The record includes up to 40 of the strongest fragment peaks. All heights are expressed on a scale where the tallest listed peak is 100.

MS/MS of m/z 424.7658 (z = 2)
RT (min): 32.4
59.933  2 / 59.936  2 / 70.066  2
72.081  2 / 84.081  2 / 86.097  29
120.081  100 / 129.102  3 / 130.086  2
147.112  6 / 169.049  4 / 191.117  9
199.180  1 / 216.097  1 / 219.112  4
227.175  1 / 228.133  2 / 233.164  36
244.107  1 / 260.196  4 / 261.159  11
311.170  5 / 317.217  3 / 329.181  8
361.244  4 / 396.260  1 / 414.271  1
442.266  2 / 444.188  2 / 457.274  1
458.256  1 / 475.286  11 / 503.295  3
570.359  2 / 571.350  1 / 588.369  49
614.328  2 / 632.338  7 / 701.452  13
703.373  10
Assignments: y1 at 147.112 | y2 at 260.196 | y3 at 361.244 | y4 at 475.286 | y5 at 588.369 | y6 at 701.452 | b2 at 261.159 | y1-H2O at 129.102 | y1-NH3 at 130.086 | y4-H2O at 457.274 | y4-NH3 at 458.256 | y5-H2O at 570.359 | a2 at 233.164 | internal-LI-CO at 199.180 | internal-NT at 216.097 | internal-LI at 227.175 | internal-IN at 228.133 | internal-INT-H2O at 311.170 | internal-INT at 329.181 | internal-LINT at 442.266 | imm K-NH3 at 84.081 | imm L/I at 86.097 | imm F at 120.081
Ranked matches: {"FLINTIK": "confident, 98%"}
Modifications: none; Elemental formula: C41H69N9O10; Calculated mass: 847.5167 Da; Precursor error: +0.4 ppm; Neutral mass: 847.517 Da; Order not fixed by the main ion series: none

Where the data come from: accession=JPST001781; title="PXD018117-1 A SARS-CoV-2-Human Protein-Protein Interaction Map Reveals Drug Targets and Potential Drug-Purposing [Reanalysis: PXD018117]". Proteins were proteolysed with trypsin. The instrument in this experiment was Q Exactive Plus.